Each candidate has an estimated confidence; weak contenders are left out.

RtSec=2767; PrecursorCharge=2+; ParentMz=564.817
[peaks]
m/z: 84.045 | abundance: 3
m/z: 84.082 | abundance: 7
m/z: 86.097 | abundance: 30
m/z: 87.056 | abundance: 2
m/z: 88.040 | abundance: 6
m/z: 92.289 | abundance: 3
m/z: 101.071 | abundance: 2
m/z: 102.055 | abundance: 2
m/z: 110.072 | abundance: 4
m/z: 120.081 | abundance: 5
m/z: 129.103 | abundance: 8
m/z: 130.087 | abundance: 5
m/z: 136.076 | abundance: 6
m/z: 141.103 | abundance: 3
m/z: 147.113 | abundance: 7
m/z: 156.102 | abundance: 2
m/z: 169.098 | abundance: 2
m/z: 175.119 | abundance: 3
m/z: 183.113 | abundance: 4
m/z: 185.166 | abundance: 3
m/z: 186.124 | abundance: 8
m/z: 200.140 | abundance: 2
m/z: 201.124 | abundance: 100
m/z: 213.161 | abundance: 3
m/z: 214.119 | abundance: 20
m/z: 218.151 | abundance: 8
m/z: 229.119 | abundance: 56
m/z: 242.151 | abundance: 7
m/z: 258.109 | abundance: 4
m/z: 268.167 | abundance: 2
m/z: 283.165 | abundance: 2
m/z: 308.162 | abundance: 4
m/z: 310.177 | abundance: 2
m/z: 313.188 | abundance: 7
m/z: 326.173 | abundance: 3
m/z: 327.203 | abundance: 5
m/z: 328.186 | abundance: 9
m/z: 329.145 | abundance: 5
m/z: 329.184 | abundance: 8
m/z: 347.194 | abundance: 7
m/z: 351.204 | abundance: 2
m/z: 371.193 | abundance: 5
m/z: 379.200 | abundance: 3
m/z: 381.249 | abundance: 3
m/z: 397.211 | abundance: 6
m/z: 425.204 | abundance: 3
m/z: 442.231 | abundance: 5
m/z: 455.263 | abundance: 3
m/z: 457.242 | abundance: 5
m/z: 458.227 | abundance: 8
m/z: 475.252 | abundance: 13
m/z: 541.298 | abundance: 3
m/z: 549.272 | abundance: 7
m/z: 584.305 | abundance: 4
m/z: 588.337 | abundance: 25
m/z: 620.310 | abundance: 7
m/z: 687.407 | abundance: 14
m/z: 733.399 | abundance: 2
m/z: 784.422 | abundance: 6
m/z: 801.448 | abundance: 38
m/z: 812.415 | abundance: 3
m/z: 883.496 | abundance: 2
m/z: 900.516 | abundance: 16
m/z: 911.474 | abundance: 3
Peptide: DLVNVLQEAK [confident]
Modified residues: none
Calculated mass: 1127.6186 Da
Share of listed intensity explained: 85%
Cleavages seen: 8 of 9
Protein match: ATP-dependent RNA helicase DBP2 (DBP2, Q4IF76)
Residues whose order the peaks leave open: D1-L2
Annotated peaks:
ion	m/z
y1	147.11
y2	218.15
y3	347.19
y4	475.25
y5	588.34
y6	687.41
y7	801.45
y8	900.52
b2	229.12
b3	328.19
b4	442.23
b5	541.30
y1-H2O	129.10
y1-NH3	130.09
y2-H2O	200.14
y3-H2O	329.18
y4-H2O	457.24
y4-NH3	458.23
y7-NH3	784.42
y8-NH3	883.50
b3-H2O	310.18
b4-NH3	425.20
a1	88.04
a2	201.12
internal LV-CO	185.17
internal VN-CO	186.12
internal LV	213.16
internal VN	214.12
internal LQ	242.15
internal QE	258.11
internal VNV	313.19
internal LVN	327.20
internal QEA	329.15
internal LQE	371.19
internal NVLQ	455.26
E-H2O immonium	84.05
K-NH3 immonium	84.08
L/I immonium	86.10
N immonium	87.06
Q immonium	101.07
E immonium	102.06

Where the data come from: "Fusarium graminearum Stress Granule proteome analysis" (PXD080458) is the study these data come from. The sample material stems from Fusarium graminearum. Experimental condition: extract: stress granule-enriched fraction. Enzyme used for proteolysis: trypsin. The data come from Q Exactive.